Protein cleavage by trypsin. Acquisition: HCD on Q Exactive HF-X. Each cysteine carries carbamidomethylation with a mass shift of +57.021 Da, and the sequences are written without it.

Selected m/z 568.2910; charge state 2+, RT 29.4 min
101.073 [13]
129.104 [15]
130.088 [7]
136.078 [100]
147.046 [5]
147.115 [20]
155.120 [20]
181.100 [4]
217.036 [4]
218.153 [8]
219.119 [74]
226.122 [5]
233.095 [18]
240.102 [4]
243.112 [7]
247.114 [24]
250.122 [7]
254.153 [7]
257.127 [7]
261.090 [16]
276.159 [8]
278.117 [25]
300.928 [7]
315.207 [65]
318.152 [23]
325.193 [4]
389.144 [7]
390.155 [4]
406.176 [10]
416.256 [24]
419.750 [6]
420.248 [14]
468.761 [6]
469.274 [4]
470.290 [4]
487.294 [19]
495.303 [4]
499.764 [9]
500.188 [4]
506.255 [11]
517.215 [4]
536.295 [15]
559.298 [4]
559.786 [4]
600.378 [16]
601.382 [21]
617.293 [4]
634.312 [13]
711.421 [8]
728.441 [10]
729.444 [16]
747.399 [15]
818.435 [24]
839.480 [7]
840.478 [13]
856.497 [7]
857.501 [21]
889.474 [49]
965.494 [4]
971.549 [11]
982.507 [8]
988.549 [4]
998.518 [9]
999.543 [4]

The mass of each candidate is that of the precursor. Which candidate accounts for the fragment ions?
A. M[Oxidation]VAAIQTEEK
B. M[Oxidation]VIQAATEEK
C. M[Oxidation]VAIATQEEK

A; M[Oxidation]VAAIQTEEK. b and y ions matched in the spectrum: 10 for A, 7 for B and 8 for C.

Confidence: 90%
Ions assigned:
imm(Q): 101.073
y1-H2O: 129.104
y1-NH3: 130.088
y1: 147.115
a2: 219.119
b2: 247.114
b3-CH4SO: 254.153
y2: 276.159
b3: 318.152
b4-CH4SO: 325.193
y4: 506.255
parent-CH4SO++: 536.295
parent-NH3++: 559.786
y5: 634.312
y6: 747.399
y7: 818.435
y8: 889.474
y9: 988.549